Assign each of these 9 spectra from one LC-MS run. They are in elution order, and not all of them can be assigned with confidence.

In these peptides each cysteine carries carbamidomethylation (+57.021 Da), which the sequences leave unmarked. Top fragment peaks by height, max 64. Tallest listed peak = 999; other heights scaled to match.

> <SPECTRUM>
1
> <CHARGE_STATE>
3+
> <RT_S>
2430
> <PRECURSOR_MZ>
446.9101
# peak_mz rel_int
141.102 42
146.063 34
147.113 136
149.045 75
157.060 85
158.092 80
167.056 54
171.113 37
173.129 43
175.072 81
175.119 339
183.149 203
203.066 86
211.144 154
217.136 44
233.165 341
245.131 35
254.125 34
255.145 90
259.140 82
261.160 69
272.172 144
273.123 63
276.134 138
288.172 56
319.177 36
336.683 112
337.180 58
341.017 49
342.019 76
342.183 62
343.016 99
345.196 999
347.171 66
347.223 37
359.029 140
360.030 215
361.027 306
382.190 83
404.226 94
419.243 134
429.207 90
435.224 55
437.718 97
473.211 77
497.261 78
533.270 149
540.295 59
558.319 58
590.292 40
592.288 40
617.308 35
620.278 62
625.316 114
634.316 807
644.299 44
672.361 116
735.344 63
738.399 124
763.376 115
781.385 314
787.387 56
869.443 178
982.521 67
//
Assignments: 175.119: y1 +R; 497.261: y4 +GHQ; 625.316: y5 +Q; 738.399: y6 +L; 869.443: y7 +M; 435.224: y7^2+; 982.521: y8 +L; 540.295: y9^2+ +P; 158.092: y1-NH3
Interpretation: MKPLMLQGHQR
Confidence in the match: 0.90
Alternative assignments: -
Chemical formula: C57H99N19O14S2; Bond coverage: 7 of 10; Protein's organism: Bombyx mori; Neutral mass: 1337.708 Da

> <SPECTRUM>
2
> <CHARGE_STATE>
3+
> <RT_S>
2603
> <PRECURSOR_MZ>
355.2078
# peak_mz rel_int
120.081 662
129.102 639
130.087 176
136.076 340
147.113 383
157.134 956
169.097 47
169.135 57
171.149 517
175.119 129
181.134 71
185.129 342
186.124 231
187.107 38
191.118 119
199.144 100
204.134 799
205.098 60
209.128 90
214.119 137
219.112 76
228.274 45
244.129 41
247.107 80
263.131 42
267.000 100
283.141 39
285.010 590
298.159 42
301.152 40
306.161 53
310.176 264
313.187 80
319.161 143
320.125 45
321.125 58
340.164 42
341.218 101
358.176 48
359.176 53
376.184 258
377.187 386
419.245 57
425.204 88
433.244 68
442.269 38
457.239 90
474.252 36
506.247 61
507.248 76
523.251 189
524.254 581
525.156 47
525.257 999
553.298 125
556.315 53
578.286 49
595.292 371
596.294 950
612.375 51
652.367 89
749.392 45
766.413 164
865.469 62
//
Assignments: 147.113: y1 +K; 310.176: y2 +Y; 425.204: y3 +D; 553.298: y4 +K; 652.367: y5 +V; 766.413: y6 +N; 433.244: y7^2+ +V; 199.144: b2 +VV; 129.102: y1-H2O; 130.087: y1-NH3; 181.134: b2-H2O; 171.149: a2; 136.076: imm Y
Interpretation: VVVNVKDYK
Confidence in the match: 0.90
Alternative assignments: -
Chemical formula: C49H82N12O14; Bond coverage: 7 of 8; Protein's organism: Bombyx mori; Neutral mass: 1062.602 Da

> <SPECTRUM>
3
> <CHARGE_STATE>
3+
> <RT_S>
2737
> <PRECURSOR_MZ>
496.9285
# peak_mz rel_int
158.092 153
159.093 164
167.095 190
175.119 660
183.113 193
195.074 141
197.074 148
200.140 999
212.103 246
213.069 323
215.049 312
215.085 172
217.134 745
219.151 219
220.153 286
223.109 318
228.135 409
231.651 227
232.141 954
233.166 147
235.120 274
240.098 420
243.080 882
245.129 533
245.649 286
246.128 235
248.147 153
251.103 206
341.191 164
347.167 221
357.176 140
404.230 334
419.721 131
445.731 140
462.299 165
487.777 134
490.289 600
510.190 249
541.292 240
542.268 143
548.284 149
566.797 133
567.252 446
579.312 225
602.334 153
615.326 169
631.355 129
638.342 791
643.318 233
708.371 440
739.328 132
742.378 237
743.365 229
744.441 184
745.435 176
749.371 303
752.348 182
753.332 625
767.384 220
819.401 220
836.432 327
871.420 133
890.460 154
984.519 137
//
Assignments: 175.119: y1 +R; 708.371: y6; 836.432: y7 +Q; 490.289: b4; 245.649: b4^2+; 419.721: b7^2+ +YQG; 158.092: y1-NH3; 819.401: y7-NH3
Interpretation: RVPHYQGLEYAR
Confidence in the match: 0.90
Alternative assignments: -
Chemical formula: C67H101N21O18; Bond coverage: 5 of 11; Neutral mass: 1487.764 Da

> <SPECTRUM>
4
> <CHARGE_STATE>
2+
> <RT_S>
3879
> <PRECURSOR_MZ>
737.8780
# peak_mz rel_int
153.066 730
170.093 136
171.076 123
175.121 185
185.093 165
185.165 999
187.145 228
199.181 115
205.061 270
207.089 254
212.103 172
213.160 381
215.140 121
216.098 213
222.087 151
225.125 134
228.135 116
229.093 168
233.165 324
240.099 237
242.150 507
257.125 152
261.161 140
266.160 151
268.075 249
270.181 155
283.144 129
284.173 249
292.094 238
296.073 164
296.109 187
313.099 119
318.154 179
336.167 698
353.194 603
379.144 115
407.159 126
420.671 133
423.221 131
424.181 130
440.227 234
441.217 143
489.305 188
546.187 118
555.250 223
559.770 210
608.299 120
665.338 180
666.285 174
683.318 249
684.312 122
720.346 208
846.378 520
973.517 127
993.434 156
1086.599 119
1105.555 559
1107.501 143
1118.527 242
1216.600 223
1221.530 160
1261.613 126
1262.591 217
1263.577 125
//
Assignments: 423.221: y3 +FEK; 665.338: y5 +LE; 1105.555: y9; 242.150: b2 +LQ; 1216.600: y10-NH3; 608.299: y10-H2O^2+; 225.125: b2-NH3
Interpretation: LQQPNTQLEFEK
Confidence in the match: 0.90
Alternative assignments: -
Chemical formula: C65H103N17O22; Bond coverage: 4 of 11; Protein's organism: Bombyx mori; Neutral mass: 1473.741 Da

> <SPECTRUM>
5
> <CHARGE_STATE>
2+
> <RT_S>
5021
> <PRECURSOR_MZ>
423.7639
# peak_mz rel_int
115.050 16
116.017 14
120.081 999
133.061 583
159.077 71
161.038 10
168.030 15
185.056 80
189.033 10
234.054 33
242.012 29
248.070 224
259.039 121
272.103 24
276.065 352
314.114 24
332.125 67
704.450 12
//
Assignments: 704.450: y6; 120.081: imm F
Interpretation: AAGLVIFR
Confidence in the match: 0.60
Alternative assignments: -
Neutral mass: 845.513 Da

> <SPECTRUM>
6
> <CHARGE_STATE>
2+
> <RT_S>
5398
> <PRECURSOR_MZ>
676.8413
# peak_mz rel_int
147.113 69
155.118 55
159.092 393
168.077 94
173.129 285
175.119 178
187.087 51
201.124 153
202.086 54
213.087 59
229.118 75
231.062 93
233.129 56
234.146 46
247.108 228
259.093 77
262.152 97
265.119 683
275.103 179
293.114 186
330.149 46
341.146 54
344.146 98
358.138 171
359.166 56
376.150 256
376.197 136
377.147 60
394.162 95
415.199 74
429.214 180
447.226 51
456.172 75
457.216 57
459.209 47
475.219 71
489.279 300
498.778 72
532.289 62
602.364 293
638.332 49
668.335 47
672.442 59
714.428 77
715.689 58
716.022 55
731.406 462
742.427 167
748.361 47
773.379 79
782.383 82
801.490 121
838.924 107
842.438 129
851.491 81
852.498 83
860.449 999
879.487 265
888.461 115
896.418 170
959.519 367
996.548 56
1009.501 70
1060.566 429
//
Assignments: 175.119: y1 +R; 262.152: y2 +S; 376.197: y3 +N; 489.279: y4 +L; 602.364: y5 +I; 731.406: y6 +E; 860.449: y7 +E; 959.519: y8 +V; 1060.566: y9 +T; 293.114: b2 +EY; 394.162: b3 +T; 359.166: y3-NH3; 842.438: y7-H2O; 275.103: b2-H2O; 376.150: b3-H2O; 475.219: b4-H2O; 265.119: a2; 173.129: int(TV-CO); 201.124: int(TV); 229.118: int(VE); 259.093: int(EE); 459.209: int(TVEE)
Interpretation: EYTVEEILNSR
Confidence in the match: 0.99
Alternative assignments: -
Chemical formula: C58H93N15O22; Bond coverage: 9 of 10; Neutral mass: 1351.668 Da

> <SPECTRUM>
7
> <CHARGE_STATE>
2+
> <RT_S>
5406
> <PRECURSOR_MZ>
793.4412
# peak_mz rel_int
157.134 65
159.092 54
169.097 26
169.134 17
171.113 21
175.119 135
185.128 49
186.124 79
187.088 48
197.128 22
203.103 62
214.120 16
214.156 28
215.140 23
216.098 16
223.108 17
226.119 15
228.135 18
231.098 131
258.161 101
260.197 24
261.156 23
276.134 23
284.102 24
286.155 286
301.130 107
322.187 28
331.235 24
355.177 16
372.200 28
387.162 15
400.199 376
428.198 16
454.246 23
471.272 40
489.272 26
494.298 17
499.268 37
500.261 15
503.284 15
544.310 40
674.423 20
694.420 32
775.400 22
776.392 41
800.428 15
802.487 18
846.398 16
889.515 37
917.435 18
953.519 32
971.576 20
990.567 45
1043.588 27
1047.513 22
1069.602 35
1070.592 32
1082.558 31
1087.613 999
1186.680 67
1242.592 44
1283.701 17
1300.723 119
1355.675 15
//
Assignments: 175.119: y1 +R; 674.423: y6; 802.487: y7 +Q; 889.515: y8 +S; 990.567: y9 +T; 1087.613: y10 +P; 544.310: y10^2+; 1186.680: y11 +V; 1300.723: y12 +N; 286.155: b2 +VW; 400.199: b3 +N; 499.268: b4 +V; 1069.602: y10-H2O; 1070.592: y10-NH3; 1283.701: y12-NH3; 258.161: a2; 372.200: a3; 471.272: a4; 157.134: int(AI-CO); 169.134: int(VP-CO); 185.128: int(AI); 186.124: int(NV-CO); 197.128: int(VP); 203.103: int(TT); 214.120: int(NV); 216.098: int(SQ); 301.130: int(WN); 159.092: imm W
Interpretation: VWNVPTSQTTAILR
Confidence in the match: 0.99
Alternative assignments: -
Chemical formula: C71H116N20O21; Bond coverage: 8 of 13; Protein's organism: Bombyx mori; Neutral mass: 1584.868 Da

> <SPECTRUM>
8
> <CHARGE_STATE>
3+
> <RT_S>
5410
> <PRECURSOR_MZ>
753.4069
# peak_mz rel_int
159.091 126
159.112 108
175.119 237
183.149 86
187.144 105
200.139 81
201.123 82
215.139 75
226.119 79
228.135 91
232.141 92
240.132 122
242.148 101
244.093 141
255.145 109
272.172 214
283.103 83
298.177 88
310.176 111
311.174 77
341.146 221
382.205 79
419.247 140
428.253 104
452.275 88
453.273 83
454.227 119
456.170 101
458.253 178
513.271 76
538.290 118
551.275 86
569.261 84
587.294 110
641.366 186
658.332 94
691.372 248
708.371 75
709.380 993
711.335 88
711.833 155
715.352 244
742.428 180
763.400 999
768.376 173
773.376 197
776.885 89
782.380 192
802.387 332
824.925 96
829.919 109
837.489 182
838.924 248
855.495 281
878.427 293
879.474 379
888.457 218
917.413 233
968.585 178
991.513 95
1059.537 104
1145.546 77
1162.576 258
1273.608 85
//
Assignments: 310.176: y2 +YK; 538.290: y4 +DL; 763.400: y6 +PQ; 382.205: y6^2+; 878.427: y7 +D; 991.513: y8 +L; 1162.576: y10 +GN; 641.366: b6; 855.495: b8 +IT; 428.253: b8^2+; 968.585: b9 +L; 1145.546: y10-NH3; 1273.608: y11-NH3; 837.489: b8-H2O; 419.247: b8-H2O^2+; 341.146: int(DPQ); 456.170: int(DPQD)
Interpretation: KIVGENITLQGNLDPQDLYK
Confidence in the match: 0.90
Alternative assignments: -
Chemical formula: C100H164N26O33; Bond coverage: 9 of 19; Protein's organism: Bombyx mori; Neutral mass: 2257.199 Da

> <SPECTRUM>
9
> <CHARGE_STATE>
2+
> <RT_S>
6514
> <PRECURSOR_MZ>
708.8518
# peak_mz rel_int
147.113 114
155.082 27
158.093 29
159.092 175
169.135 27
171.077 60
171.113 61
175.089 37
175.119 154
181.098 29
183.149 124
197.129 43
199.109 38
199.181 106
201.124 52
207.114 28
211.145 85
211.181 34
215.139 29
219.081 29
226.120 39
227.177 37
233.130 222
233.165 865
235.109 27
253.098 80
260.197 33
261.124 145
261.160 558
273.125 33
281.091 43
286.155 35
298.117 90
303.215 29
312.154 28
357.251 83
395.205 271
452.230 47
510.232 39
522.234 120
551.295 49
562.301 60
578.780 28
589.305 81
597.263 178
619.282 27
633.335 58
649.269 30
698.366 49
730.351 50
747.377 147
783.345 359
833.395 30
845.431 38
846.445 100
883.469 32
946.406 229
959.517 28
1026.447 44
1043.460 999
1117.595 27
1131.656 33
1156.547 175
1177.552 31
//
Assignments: 175.119: y1 +R; 395.205: y3 +YG; 510.232: y4 +D; 597.263: y5 +S; 783.345: y6 +W; 946.406: y7 +Y; 1043.460: y8 +P; 522.234: y8^2+; 1156.547: y9 +L; 578.780: y9^2+; 261.160: b2 +FI; 158.093: y1-NH3; 233.165: a2; 183.149: int(LP-CO); 199.181: int(IL-CO); 211.145: int(LP); 227.177: int(IL); 233.130: int(PY-CO); 261.124: int(PY); 159.092: imm W
Interpretation: FILPYWSDYGR
Confidence in the match: 0.99
Alternative assignments: -
Chemical formula: C70H93N15O17; Bond coverage: 8 of 10; Protein's organism: Bombyx mori; Neutral mass: 1415.689 Da

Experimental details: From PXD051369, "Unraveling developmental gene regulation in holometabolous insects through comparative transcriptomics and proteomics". This sample is of Bombyx mori origin. Conditions of this sample: material: whole animal; time: egg, freshly laid (white); stage: egg. Peptides were generated by digestion with trypsin. Spectra were recorded on Orbitrap Exploris 480 using HCD fragmentation.